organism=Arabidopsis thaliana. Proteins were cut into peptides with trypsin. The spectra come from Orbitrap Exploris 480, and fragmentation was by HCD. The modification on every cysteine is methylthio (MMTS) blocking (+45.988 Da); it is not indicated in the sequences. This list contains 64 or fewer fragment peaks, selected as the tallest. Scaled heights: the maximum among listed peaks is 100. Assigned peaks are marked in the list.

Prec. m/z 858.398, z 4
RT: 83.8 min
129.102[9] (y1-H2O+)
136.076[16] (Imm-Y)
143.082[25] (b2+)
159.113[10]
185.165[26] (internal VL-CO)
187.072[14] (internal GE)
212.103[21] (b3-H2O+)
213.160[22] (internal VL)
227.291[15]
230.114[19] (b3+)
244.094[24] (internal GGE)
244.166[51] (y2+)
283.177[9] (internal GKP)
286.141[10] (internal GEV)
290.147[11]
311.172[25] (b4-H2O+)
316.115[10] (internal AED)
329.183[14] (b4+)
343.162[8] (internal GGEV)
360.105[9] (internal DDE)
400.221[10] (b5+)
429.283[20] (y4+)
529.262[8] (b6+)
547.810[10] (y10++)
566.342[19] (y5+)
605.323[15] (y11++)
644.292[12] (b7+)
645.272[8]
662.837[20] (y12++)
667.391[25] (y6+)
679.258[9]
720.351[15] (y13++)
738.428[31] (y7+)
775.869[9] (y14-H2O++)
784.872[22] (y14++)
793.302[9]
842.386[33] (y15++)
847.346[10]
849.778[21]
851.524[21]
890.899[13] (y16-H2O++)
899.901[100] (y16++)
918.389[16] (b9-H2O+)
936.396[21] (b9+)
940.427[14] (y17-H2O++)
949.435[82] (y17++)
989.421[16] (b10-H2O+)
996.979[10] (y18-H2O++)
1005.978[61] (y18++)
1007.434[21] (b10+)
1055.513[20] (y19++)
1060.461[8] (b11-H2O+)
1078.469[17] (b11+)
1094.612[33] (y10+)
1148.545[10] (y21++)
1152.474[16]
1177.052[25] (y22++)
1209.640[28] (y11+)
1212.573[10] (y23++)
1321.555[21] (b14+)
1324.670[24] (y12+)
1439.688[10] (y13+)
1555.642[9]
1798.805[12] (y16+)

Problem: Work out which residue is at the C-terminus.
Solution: Residue: lysine (K).

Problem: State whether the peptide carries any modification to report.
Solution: Yes, this peptide has deamidation on N22.

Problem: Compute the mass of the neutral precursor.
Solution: Neutral mass = 4 × (m/z − 1.00728) = 3429.563 Da.

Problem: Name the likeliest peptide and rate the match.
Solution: AASVAEDYEAAGGEVLVDDEDN[+0.9840]DGWLATHGKPK
Probability: 99%

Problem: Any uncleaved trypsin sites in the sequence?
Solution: Zero.